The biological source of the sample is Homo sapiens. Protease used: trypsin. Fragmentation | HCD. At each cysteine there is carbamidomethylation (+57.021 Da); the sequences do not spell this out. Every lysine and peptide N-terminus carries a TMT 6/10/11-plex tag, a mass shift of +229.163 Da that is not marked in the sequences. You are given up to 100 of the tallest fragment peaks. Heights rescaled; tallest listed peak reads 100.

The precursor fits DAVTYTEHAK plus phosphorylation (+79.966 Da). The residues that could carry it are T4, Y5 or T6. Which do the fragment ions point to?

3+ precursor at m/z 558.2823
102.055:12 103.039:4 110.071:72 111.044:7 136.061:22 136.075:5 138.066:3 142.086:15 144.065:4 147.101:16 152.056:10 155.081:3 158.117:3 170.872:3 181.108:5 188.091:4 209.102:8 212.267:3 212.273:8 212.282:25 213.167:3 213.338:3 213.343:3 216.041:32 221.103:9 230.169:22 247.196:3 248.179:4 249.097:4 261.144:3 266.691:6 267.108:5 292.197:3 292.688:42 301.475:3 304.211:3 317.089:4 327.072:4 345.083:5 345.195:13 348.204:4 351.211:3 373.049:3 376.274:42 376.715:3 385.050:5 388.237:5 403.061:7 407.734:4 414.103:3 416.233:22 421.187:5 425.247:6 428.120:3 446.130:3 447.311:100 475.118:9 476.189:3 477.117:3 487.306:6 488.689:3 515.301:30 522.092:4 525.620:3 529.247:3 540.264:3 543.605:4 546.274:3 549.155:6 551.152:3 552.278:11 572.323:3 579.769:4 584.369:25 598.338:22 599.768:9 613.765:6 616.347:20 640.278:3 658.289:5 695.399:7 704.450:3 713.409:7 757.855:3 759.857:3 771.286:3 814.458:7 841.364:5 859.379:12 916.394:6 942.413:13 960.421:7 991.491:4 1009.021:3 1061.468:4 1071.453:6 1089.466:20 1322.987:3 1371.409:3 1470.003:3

The answer is Y5, corresponding to DAVTY[+79.9663]TEHAK. A modification at Y5 accounts for y_6^2 at 529.247 and b_4 at 616.347, whereas one at T4 does not. When tested against y_5^2 at 407.734, y_5 at 814.458 and b_5 at 859.379, the placement at Y5 holds and the placement at T6 does not.

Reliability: 99%
Peaks accounted for: E immonium (102.055) | H immonium (110.071) | Y immonium (136.075) | HA-28 internal (181.108) | HA internal (209.102) | Y(ph) immonium (216.041) | cleaved tag (230.169) | EH-18 internal (249.097) | EH internal (267.108) | y_3^2 (292.688) | TY[+79.9663]-28 internal (317.089) | TY[+79.9663]-18 internal (327.072) | TY[+79.9663] internal (345.083) | b_1 (345.195) | y_4-18^2 (348.204) | y_1 (376.274) | a_2 (388.237) | y_5^2 (407.734) | b_2 (416.233) | TY[+79.9663]T-18 internal (428.120) | TY[+79.9663]T internal (446.130) | y_2 (447.311) | a_3 (487.306) | b_3 (515.301) | p-98^3 (525.620) | y_6^2 (529.247) | p-18^3 (552.278) | y_7^2 (579.769) | y_3 (584.369) | b_4-18 (598.338) | b_8^2 (613.765) | b_4 (616.347) | b_9-18^2 (640.278) | y_4-18 (695.399) | y_4 (713.409) | y_5 (814.458) | b_5-18 (841.364) | b_5 (859.379) | b_6-18 (942.413) | b_6 (960.421) | a_7 (1061.468) | b_7-18 (1071.453) | b_7 (1089.466)